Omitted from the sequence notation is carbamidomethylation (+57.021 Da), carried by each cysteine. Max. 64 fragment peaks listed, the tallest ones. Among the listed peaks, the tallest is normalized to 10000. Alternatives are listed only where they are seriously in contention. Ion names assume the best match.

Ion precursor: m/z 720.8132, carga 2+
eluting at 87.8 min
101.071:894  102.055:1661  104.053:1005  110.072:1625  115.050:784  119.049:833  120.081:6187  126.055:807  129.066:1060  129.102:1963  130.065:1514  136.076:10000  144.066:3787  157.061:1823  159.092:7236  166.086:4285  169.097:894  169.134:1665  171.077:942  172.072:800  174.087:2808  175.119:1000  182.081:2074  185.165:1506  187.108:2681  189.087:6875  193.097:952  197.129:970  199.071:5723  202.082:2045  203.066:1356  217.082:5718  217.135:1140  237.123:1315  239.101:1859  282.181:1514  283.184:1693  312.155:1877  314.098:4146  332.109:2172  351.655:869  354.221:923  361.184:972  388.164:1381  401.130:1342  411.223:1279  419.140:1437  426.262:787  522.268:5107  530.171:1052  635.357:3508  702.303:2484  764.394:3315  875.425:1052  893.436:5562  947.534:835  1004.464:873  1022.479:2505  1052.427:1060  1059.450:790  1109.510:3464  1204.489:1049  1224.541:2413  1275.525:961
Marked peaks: 102.055 = imm. E | 120.081 = imm. F | 166.086 = y(1) | 189.087 = a(2) | 199.071 = b(2)-18 | 203.066 = int. DS | 217.082 = b(2) | 237.123 = y(2) | 314.098 = b(3)-18 | 332.109 = b(3) | 401.130 = b(4)-18 | 419.140 = b(4) | 522.268 = y(4) | 530.171 = b(5)-18 | 635.357 = y(5) | 764.394 = y(6) | 875.425 = y(7)-18 | 893.436 = y(7) | 1004.464 = y(8)-18 | 1022.479 = y(8) | 1109.510 = y(9) | 1204.489 = b(10) | 1224.541 = y(10) | 1275.525 = b(11)
Likeliest peptide: DTDSEEEIREAF
Est. probability: 0.99
Other candidates: none found
Monoisotopic mass: 1439.6052 Da | Mass error: +4.6 ppm | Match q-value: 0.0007 | Protein: EF-hand domain-containing protein (NEMVEDRAFT_v1g239788, A7RPI8) | Location: 79-90 | Measured neutral mass: 1439.612 Da | Specificity: one end was not made by the enzyme | Order taken from the database: D1-T2, R9-E10

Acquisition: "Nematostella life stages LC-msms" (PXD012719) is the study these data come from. Organism: Nematostella vectensis. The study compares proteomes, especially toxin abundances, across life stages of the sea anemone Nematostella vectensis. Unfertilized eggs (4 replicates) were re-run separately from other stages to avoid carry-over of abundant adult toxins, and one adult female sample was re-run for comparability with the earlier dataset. Proteins were cut into peptides with trypsin. Setup: Q Exactive, HCD.